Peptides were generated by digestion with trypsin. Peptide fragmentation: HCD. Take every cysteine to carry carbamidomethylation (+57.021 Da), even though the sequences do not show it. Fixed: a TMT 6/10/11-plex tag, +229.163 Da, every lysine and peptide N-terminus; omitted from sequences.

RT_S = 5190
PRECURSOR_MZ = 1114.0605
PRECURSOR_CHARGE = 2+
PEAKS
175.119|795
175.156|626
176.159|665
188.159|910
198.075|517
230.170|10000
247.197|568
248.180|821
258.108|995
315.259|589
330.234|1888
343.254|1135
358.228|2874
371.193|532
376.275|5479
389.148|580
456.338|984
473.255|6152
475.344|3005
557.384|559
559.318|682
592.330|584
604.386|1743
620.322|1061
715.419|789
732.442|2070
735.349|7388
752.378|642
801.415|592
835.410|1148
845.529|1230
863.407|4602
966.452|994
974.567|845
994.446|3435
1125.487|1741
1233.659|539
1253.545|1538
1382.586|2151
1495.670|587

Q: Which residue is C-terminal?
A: It is lysine (K).

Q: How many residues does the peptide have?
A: Residues: 14.

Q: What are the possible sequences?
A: QDFDQMMQEIQEVK
Estimated confidence: 0.99

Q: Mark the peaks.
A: 376.275 [y1 +K] | 475.344 [y2 +V] | 604.386 [y3 +E] | 732.442 [y4 +Q] | 845.529 [y5 +I] | 974.567 [y6 +E] | 1233.659 [y8 +MQ] | 358.228 [b1 +Q] | 473.255 [b2 +D] | 620.322 [b3 +F] | 735.349 [b4 +D] | 863.407 [b5 +Q] | 994.446 [b6 +M] | 1125.487 [b7 +M] | 1253.545 [b8 +Q] | 1382.586 [b9 +E] | 1495.670 [b10 +I] | 715.419 [y4-NH3] | 330.234 [a1] | 592.330 [a3] | 835.410 [a5] | 966.452 [a6] | 258.108 [int QE] | 371.193 [int QEI] | 389.148 [int MQE] | 230.170 [cleaved tag]

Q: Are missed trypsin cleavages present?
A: No site was missed.